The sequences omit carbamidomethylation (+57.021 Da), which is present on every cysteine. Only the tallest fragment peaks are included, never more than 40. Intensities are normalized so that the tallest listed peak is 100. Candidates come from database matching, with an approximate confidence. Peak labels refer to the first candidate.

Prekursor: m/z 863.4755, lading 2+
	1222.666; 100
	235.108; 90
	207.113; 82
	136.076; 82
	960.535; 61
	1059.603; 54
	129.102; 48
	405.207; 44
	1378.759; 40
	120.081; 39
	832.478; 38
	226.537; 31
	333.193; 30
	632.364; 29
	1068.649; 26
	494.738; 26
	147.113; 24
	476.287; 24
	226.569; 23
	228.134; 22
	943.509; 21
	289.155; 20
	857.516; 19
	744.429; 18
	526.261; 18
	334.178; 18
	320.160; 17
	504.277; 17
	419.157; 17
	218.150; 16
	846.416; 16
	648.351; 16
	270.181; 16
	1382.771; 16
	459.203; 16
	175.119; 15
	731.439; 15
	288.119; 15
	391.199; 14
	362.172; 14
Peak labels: 147.113: y1 +K | 218.150: y2 +A | 632.364: y6 | 832.478: y8 +TV | 960.535: y9 +Q | 1059.603: y10 +V | 1222.666: y11 +Y | 1378.759: y13 +GV | 235.108: b2 +AY | 504.277: b5 +LGV | 129.102: y1-H2O | 943.509: y9-NH3 | 207.113: a2 | 476.287: a5 | 228.134: internal VQ | 270.181: internal LGV | 320.160: internal GVY | 334.178: internal YLG | 391.199: internal YVQ | 136.076: immonium Y
Match: AYLGVYVQTVTEALAK (secure)
Modified residues: none | Formula: C80H128N18O24 | Precursor mass error: +0.9 ppm | Backbone bonds with an ion: 9 of 15 | Observed mass: 1724.936 Da | Order not shown by the fragments: A1-Y2, G4-V5, T9-V10, T11-L14

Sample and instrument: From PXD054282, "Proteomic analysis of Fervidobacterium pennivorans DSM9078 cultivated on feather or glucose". Sampled organism(s): Fervidobacterium pennivorans DSM 9078. Recorded for this sample: strain: DSM 9078; genome: CP003260. Protease: trypsin. Measurements were performed with Orbitrap Exploris 480 as the instrument.